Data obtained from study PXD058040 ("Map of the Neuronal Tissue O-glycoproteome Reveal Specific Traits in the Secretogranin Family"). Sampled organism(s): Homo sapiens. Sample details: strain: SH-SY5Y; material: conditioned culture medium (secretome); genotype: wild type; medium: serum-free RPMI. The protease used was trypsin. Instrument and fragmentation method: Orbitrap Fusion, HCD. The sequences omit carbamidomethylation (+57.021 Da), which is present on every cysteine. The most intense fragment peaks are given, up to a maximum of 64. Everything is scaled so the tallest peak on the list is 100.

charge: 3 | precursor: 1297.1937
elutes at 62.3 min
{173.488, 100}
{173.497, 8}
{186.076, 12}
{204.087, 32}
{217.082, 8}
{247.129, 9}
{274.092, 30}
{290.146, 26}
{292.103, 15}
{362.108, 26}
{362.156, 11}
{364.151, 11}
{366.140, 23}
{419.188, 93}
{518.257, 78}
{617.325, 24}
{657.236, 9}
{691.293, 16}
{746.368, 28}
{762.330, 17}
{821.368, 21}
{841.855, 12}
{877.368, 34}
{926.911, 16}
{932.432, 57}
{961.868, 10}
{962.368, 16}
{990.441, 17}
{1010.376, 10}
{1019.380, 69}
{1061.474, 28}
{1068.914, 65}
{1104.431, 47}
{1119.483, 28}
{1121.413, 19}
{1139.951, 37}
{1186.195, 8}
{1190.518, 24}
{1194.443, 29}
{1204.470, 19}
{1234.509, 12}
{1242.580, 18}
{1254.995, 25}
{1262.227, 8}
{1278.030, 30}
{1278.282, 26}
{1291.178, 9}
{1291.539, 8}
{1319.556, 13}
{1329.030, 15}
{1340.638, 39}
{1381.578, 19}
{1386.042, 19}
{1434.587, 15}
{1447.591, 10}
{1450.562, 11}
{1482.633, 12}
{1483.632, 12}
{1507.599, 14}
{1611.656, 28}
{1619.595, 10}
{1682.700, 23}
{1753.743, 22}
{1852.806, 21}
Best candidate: SEFPTEADLEDFTEAAVDEDDEDEEEGEEVVEDR - confident
Modified residues: none
Formula: C160H233N37O76
Monoisotopic mass: 3888.5505 Da
Precursor error: +2.3 ppm
Backbone bonds with an ion: 24 of 33
Protein: Amyloid beta precursor like protein 2 (APLP2, Q06481)
Measured neutral mass: 3888.559 Da
Residues the ladder does not order: S1-E2, P4-E6, D8-L9, E19-E22, G27-E28, D33-R34
Marked peaks:
* 419.188 = y3
* 518.257 = y4
* 1019.380 = y17++
* 1068.914 = y18++
* 932.432 = y8
* 1104.431 = y19++
* 1139.951 = y20++
* 1119.483 = b10
* 1061.474 = y9
* 1611.656 = b14
* 746.368 = y6
* 290.146 = y2
* 1254.995 = y22++
* 617.325 = y5
* 1190.518 = y10
* 1682.700 = b15
* 1753.743 = b16
* 1852.806 = b17
* 1204.470 = y21++
* 1386.042 = y24++
* 1381.578 = b12
* 762.330 = b7
* 990.441 = b9
* 962.368 = y16++ iso1
* 691.293 = b6
* 1434.587 = y12
* 1319.556 = y11
* 1234.509 = b11
* 1483.632 = b13 iso1
* 1482.633 = b13
* 1450.562 = y25++
* 364.151 = b3
* 961.868 = y16++
* 1010.376 = y17-H2O++
* 1291.178 = precursor-H2O+++
* 217.082 = b2